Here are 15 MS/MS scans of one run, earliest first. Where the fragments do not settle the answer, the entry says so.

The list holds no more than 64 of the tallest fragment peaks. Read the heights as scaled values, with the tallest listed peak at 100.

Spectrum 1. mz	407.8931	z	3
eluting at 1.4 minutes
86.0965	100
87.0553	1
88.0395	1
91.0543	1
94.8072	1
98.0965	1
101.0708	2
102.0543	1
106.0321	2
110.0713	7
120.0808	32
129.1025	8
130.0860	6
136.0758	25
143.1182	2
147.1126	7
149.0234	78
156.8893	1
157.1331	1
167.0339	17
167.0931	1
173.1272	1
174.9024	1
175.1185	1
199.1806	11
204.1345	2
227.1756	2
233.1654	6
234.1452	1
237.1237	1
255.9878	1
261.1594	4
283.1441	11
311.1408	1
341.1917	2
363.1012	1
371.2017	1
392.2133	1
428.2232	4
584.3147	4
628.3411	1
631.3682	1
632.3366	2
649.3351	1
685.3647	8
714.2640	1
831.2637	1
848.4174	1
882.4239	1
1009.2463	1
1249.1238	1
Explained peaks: 147.1126 y1, 341.1917 y2, 428.2232 y3, 584.3147 y5, 685.3647 y6, 848.4174 y7, 227.1756 b2, 129.1025 y1-H2O, 130.0860 y1-NH3, 199.1806 a2, 233.1654 int. LF-CO, 261.1594 int. LF, 283.1441 int. FY-CO, 311.1408 int. FY, 86.0965 immonium L/I, 110.0713 immonium H, 120.0808 immonium F, 136.0758 immonium Y
ID: ILFYTGVSH[+57.0215]K, leaning
Observed mass: 1220.657 Da

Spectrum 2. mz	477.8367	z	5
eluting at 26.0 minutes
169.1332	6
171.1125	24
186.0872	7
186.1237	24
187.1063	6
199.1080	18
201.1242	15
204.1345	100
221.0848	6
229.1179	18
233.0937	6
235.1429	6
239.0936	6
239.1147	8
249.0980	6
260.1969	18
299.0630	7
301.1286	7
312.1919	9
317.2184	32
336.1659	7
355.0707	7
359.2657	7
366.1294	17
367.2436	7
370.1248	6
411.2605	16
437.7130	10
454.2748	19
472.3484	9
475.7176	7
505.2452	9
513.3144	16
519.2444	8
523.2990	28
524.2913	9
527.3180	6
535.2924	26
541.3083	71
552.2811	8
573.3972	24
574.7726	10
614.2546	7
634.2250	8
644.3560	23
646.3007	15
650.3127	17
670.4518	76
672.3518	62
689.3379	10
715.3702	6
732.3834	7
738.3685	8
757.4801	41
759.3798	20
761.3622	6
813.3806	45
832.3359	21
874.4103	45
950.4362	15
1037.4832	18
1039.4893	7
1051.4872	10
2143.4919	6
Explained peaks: 204.1345 y2, 317.2184 y3, 535.2924 y5, 650.3127 y6, 813.3806 y7, 950.4362 y8, 475.7176 y8^2, 1051.4872 y9, 574.7726 y10^2, 229.1179 b2, 552.2811 b5, 689.3379 b6, 874.4103 b8, 437.7130 b8^2, 1037.4832 b9, 519.2444 b9^2, 186.1237 y2-H2O, 187.1063 y2-NH3, 336.1659 b6-H2O^2, 201.1242 a2, 366.1294 int. YDS, 614.2546 int. PTHYD
ID: LDSHVHANYVVPTHYDSMIGK isolated at M+2, confident
Modified residues: none | Calculated monoisotopic mass: 2382.1427 Da | Share of listed intensity explained: 40% | Cleavages seen: 13 of 20 | Observed mass: 2384.147 Da (M+2 peak)

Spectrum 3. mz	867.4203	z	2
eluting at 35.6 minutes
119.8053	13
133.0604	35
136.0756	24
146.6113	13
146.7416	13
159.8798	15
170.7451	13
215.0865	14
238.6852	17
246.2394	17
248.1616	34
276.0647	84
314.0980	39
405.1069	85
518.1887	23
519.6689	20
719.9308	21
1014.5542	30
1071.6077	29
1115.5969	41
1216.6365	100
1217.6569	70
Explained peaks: 248.1616 y2, 1014.5542 y9, 1115.5969 y10, 1216.6365 y11, 276.0647 b2, 405.1069 b3, 518.1887 b4
ID: DC[+57.0215]EITTEANPELITK, fairly confident
Modified residues: carbamidomethylation on C2 | Calculated monoisotopic mass: 1732.8189 Da | Share of listed intensity explained: 53% | Cleavages seen: 6 of 14 | Observed mass: 1732.826 Da

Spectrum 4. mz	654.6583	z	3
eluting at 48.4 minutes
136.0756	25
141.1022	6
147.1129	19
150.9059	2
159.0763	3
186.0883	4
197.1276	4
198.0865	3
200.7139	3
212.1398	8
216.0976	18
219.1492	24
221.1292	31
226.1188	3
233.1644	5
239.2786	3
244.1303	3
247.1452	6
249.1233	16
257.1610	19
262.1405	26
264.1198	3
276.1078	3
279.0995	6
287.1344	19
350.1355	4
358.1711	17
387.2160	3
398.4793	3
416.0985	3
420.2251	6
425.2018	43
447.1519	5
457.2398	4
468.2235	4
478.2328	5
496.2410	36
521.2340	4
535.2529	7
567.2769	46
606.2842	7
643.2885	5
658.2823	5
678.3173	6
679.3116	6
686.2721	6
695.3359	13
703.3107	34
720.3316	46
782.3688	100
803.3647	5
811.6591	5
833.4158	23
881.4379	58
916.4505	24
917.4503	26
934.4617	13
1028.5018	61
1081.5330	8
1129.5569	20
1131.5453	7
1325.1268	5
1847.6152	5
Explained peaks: 147.1129 y1, 262.1405 y2, 425.2018 y3, 496.2410 y4, 567.2769 y5, 695.3359 y6, 782.3688 y7, 881.4379 y8, 1028.5018 y9, 1129.5569 y10, 917.4503 y16^2, 257.1610 b2, 420.2251 b3, 535.2529 b4, 606.2842 b5, 720.3316 b6, 833.4158 b7, 934.4617 b8, 1081.5330 b9, 244.1303 y2-H2O, 478.2328 y4-H2O, 703.3107 b6-NH3, 916.4505 b8-H2O, 186.0883 int. AN, 198.0865 int. SQ-H2O, 216.0976 int. SQ, 219.1492 int. FV-CO, 221.1292 int. TF-CO, 247.1452 int. FV, 249.1233 int. TF, 279.0995 int. YD, 287.1344 int. SQA, 350.1355 int. YDA, 358.1711 int. SQAA, 136.0756 immonium Y
ID: [+57.0215]-AKYDANITFVSQAAYDK, tentative; alternatively AK[+57.0215]YDANITFVSQAAYDK, doubtful
Observed mass: 1960.953 Da

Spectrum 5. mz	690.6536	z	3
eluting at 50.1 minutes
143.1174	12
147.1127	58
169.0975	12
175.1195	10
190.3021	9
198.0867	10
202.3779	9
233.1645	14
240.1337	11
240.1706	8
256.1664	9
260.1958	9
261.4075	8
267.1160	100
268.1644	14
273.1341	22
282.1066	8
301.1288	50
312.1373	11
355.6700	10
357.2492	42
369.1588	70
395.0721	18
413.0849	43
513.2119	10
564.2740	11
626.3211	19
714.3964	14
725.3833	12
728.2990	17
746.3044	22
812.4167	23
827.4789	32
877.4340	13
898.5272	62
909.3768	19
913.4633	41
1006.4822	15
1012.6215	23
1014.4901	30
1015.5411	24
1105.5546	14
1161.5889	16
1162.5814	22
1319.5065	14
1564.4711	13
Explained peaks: 175.1195 y1, 626.3211 y4, 725.3833 y5, 812.4167 y6, 913.4633 y7, 1161.5889 y9, 301.1288 b2, 746.3044 b6, 909.3768 b7, 513.2119 b4-H2O, 728.2990 b6-H2O, 273.1341 a2
ID: HYTEQSYFTTSVAH[+57.0215]WR, leaning
Observed mass: 2068.939 Da

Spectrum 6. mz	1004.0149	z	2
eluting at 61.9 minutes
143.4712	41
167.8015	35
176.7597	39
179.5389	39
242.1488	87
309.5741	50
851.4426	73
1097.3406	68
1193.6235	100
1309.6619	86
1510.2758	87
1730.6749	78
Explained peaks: 851.4426 y9, 1193.6235 y13, 242.1488 b2
ID: IQEQSLN[+0.9840]GTALGSAYVAGAR, tentative; alternatively IQEQSLNGTALGSAYVAGAR isolated at M+1, doubtful
Observed mass: 2006.015 Da

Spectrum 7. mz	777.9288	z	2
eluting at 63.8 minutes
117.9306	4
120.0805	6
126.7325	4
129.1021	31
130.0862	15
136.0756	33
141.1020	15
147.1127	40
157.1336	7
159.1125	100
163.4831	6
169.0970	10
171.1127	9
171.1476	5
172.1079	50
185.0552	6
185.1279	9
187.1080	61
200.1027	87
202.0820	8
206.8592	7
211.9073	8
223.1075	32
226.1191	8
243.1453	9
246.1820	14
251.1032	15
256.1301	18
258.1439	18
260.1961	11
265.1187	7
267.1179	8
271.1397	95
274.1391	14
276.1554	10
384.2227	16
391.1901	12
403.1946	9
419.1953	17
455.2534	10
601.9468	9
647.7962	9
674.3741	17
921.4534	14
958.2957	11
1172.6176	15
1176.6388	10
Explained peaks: 147.1127 y1, 276.1554 y2, 674.3741 y6, 200.1027 b2, 271.1397 b3, 384.2227 b4, 129.1021 y1-H2O, 130.0862 y1-NH3, 258.1439 y2-H2O, 172.1079 a2, 243.1453 a3, 157.1336 int. AL-CO, 171.1127 int. LG, 185.1279 int. AL
ID: [+57.0215]-AAALANAQLGLIDEK, leaning
Observed mass: 1553.843 Da

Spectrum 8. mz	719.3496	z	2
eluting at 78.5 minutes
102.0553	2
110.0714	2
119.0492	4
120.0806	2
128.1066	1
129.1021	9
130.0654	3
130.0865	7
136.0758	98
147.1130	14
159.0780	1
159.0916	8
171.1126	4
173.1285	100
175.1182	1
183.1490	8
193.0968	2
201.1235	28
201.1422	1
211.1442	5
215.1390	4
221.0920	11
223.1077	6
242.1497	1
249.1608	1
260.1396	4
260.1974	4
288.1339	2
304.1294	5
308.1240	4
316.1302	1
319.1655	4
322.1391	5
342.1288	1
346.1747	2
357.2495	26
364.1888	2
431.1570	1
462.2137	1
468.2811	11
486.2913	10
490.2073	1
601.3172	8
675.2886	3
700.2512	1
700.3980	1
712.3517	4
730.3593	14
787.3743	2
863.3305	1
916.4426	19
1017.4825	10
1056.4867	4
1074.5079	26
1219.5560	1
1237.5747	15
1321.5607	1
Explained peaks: 147.1130 y1, 260.1974 y2, 357.2495 y3, 486.2913 y4, 601.3172 y5, 730.3593 y6, 916.4426 y7, 1017.4825 y8, 1074.5079 y9, 1237.5747 y10, 201.1235 b2, 364.1888 b3, 129.1021 y1-H2O, 130.0865 y1-NH3, 468.2811 y4-H2O, 712.3517 y6-H2O, 1056.4867 y9-H2O, 1219.5560 y10-H2O, 346.1747 b3-H2O, 173.1285 a2, 159.0780 int. GT, 183.1490 int. PI-CO, 193.0968 int. YG-CO, 211.1442 int. PI, 221.0920 int. YG, 260.1396 int. TW-CO, 288.1339 int. TW, 304.1294 int. YGT-H2O, 316.1302 int. WE, 322.1391 int. YGT, 342.1288 int. DEP, 431.1570 int. WED, 102.0553 immonium E, 136.0758 immonium Y, 159.0916 immonium W
ID: SLYGTWEDEPIK, leaning; alternatively SLYGTWEDEPLK, doubtful
Observed mass: 1436.685 Da

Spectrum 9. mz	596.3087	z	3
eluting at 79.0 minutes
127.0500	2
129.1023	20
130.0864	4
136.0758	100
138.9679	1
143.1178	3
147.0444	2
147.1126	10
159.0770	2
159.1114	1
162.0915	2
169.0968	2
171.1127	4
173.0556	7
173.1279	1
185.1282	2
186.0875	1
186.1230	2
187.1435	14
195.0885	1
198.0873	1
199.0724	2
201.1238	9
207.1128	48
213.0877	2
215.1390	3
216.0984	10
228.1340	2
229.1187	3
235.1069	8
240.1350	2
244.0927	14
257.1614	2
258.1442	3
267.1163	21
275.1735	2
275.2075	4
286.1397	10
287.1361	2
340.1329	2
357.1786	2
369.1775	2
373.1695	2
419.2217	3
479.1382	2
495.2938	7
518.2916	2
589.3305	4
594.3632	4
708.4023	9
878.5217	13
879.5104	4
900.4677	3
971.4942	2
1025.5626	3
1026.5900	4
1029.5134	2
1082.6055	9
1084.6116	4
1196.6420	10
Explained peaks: 147.1126 y1, 275.2075 y2, 495.2938 y4, 594.3632 y5, 708.4023 y6, 878.5217 y8, 1025.5626 y9, 1082.6055 y10, 1196.6420 y11, 235.1069 b2, 129.1023 y1-H2O, 130.0864 y1-NH3, 207.1128 a2, 143.1178 int. GL-CO, 171.1127 int. GL, 173.0556 int. N[+0.9840]G, 185.1282 int. AL, 228.1340 int. LN, 244.0927 int. AN[+0.9840]G, 357.1786 int. N[+0.9840]GAL, 136.0758 immonium Y
ID: YAN[+0.9840]GALNGFGLNVGYKK, fairly confident
Modified residues: deamidation on N3 | Calculated monoisotopic mass: 1785.9050 Da | Share of listed intensity explained: 67% | Cleavages seen: 10 of 16 | Observed mass: 1785.904 Da

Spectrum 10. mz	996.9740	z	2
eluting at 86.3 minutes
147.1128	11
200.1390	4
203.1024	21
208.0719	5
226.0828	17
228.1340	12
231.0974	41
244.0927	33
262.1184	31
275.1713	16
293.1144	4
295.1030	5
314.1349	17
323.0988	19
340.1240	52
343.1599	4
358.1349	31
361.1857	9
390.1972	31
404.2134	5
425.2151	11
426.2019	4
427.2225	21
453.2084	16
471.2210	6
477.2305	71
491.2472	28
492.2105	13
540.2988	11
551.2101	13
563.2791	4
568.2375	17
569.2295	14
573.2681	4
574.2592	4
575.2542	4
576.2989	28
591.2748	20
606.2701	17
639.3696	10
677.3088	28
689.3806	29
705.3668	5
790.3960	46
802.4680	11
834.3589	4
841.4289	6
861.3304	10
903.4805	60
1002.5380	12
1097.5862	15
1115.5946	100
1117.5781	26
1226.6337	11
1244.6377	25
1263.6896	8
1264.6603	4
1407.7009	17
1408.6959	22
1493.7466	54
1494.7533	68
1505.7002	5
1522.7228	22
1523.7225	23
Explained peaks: 147.1128 y1, 275.1713 y3, 390.1972 y4, 477.2305 y5, 576.2989 y6, 689.3806 y7, 802.4680 y8, 1115.5946 y11, 1244.6377 y12, 1407.7009 y13, 1522.7228 y14, 244.0927 b2, 358.1349 b3, 471.2210 b4, 200.1390 y2-H2O, 1097.5862 y11-H2O, 1226.6337 y12-H2O, 1505.7002 y14-NH3, 226.0828 b2-H2O, 340.1240 b3-H2O, 453.2084 b4-H2O, 568.2375 b5-H2O, 861.3304 b7-NH3, 228.1340 int. NL, 293.1144 int. YE, 314.1349 int. EPS, 343.1599 int. NLD, 540.2988 int. PSEIL, 639.3696 int. PSEILV, 1408.6959 y13 M+1, 1523.7225 y14 M+1
ID: ENNLDYEPSEILVSN[+0.9840]GAK, confident
Modified residues: deamidation on N15 | Calculated monoisotopic mass: 1991.9324 Da | Share of listed intensity explained: 53% | Cleavages seen: 13 of 17 | Observed mass: 1991.933 Da

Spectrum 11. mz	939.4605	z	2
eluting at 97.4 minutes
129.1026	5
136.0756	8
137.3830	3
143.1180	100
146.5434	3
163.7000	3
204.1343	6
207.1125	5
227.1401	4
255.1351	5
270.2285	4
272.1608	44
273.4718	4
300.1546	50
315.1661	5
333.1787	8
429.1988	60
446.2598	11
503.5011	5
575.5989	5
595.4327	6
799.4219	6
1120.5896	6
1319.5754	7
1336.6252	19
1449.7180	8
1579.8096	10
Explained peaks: 204.1343 y2, 333.1787 y3, 446.2598 y4, 1336.6252 y12, 1449.7180 y13, 300.1546 b2, 429.1988 b3, 1319.5754 b11, 129.1026 y1-H2O, 315.1661 y3-H2O, 143.1180 a1, 272.1608 a2, 136.0756 immonium Y
ID: [+57.0215]-IEELGENYENAIIEGK, doubtful; alternatively IE[+57.0215]ELGENYENAIIEGK, doubtful
Observed mass: 1876.906 Da

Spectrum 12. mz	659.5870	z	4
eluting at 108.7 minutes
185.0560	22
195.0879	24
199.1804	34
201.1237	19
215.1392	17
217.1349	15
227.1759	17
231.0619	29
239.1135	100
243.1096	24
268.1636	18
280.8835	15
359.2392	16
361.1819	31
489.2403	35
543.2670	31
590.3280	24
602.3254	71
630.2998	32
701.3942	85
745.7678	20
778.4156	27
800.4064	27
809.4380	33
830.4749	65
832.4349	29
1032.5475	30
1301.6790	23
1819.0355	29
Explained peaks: 361.1819 y3, 489.2403 y4, 602.3254 y5, 701.3942 y6, 832.4349 y7, 1032.5475 y9, 590.3280 b5, 778.4156 b7, 268.1636 int. PAV
ID: KSQVFSTAEDNQPAVSIMVLQGER isolated at M+1, fairly confident
Modified residues: none | Calculated monoisotopic mass: 2633.3119 Da | Share of listed intensity explained: 37% | Cleavages seen: 8 of 23 | Observed mass: 2634.319 Da (M+1 peak)

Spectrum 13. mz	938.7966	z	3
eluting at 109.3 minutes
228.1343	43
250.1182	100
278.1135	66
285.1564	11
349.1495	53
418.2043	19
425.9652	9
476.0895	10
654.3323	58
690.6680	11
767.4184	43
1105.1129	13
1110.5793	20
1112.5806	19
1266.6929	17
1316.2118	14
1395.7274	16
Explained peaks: 418.2043 y3, 654.3323 y5, 767.4184 y6, 1110.5793 y9, 1266.6929 y11, 1395.7274 y12, 278.1135 b2, 349.1495 b3, 250.1182 a2
ID: NYAQEELDNNKVEGVTEILHVNER isolated at M+1, fairly confident
Modified residues: none | Calculated monoisotopic mass: 2812.3628 Da | Share of listed intensity explained: 75% | Cleavages seen: 8 of 23 | Observed mass: 2813.368 Da (M+1 peak)

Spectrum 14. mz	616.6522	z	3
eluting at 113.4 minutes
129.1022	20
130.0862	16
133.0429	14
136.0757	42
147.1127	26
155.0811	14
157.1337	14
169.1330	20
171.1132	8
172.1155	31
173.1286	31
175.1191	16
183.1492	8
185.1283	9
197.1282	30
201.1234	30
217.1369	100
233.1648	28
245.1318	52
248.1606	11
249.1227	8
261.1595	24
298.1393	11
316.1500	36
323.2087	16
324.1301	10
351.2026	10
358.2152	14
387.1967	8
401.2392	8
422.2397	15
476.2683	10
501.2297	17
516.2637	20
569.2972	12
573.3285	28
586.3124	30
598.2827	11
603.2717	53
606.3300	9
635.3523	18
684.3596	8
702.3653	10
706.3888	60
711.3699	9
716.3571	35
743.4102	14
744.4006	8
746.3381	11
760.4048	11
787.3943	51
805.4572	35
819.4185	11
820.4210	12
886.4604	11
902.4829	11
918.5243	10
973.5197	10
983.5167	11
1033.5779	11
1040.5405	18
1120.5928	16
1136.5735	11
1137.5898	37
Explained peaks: 147.1127 y1, 248.1606 y2, 476.2683 y4, 573.3285 y5, 702.3653 y6, 902.4829 y8, 973.5197 y9, 1136.5735 y10, 185.1283 b2, 501.2297 b5, 598.2827 b6, 711.3699 b7, 129.1022 y1-H2O, 130.0862 y1-NH3, 684.3596 y6-H2O, 157.1337 a2, 136.0757 immonium Y
ID: IASDNPIYASIEPDITK isolated at M+1, confident
Modified residues: none | Calculated monoisotopic mass: 1845.9360 Da | Share of listed intensity explained: 20% | Cleavages seen: 11 of 16 | Observed mass: 1846.935 Da (M+1 peak)

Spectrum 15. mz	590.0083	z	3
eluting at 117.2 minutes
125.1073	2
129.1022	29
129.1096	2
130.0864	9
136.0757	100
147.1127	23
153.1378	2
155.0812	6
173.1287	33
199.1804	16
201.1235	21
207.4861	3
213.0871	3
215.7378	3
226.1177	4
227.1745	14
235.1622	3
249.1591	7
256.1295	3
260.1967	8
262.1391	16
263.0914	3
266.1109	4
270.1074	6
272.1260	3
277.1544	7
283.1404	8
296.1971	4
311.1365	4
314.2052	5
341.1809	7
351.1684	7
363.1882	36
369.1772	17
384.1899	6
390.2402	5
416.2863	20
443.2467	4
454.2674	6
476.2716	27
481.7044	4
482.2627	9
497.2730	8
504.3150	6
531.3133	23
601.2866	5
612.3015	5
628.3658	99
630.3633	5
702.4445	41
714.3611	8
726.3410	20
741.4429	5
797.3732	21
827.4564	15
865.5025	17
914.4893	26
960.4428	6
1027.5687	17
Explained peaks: 147.1127 y1, 260.1967 y2, 416.2863 y4, 531.3133 y5, 628.3658 y6, 741.4429 y7, 201.1235 b2, 314.2052 b3, 914.4893 b8, 1027.5687 b9, 129.1022 y1-H2O, 130.0864 y1-NH3, 296.1971 b3-H2O, 173.1287 a2, 270.1074 int. PN[+0.9840]G, 272.1260 int. N[+0.9840]GV, 369.1772 int. PN[+0.9840]GV, 443.2467 int. SILE, 482.2627 int. PN[+0.9840]GVI
ID: LSILEKDDILPN[+0.9840]GVIK, confident
Modified residues: deamidation on N12 | Calculated monoisotopic mass: 1767.0030 Da | Share of listed intensity explained: 44% | Cleavages seen: 9 of 15 | Observed mass: 1767.003 Da

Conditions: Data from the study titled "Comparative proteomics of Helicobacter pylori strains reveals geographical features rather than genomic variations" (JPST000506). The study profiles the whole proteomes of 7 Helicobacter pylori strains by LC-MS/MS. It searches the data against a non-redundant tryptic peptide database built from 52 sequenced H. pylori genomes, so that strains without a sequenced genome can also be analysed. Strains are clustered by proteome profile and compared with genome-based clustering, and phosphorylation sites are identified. Conditions of this sample: organism: Helicobacter pylori. Enzyme used for proteolysis: trypsin.